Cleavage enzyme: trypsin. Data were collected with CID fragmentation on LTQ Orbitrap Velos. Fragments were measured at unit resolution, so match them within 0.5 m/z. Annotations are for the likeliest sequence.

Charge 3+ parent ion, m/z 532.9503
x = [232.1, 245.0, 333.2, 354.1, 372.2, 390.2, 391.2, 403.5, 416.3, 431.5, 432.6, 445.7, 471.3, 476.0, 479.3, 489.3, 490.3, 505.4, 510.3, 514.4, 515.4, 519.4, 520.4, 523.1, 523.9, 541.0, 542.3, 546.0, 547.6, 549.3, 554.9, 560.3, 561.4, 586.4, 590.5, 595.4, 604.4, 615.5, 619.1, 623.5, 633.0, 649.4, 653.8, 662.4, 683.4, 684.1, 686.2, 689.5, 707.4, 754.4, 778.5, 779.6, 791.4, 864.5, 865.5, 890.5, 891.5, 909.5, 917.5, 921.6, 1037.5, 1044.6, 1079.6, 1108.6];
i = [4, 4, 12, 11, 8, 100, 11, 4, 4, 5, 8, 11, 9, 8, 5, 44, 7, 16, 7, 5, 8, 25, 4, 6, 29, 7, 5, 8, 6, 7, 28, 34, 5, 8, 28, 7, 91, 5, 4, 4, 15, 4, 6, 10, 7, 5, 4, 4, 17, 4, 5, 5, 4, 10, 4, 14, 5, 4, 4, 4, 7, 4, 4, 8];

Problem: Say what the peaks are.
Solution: y2 232.1 | y3 333.2 | y7++ or b3-NH3 354.1 | y4-H2O 372.2 | y4 390.2 | y4 13C 391.2 | b8++ 445.7 | y5-H2O or a5 471.3 | y5 489.3 | y5 13C 490.3 | b9++ 519.4 | y6-H2O 542.3 | b10-H2O++ 546.0 | b10++ 554.9 | y6 560.3 | y6 13C 561.4 | b11++ 604.4 | b12++ 633.0 | b6 662.4 | b13++ 683.4 | y7 707.4 | b7 791.4 | b8 890.5 | b8 13C 891.5 | y9-H2O 917.5 | b9 1037.5 | b10 1108.6

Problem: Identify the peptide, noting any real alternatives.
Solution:
1) LKEAGYEVFAVGTGR (firm, 99%)

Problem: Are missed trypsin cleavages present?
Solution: Missed sites: 1, after K2.

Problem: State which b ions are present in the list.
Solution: b6, b7, b8, b9, b10, b11, b12 and b13.

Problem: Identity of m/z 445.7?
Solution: m/z 445.7 is due to b8++, that is, the first 8 residues (LKEAGYEV), charge 2+.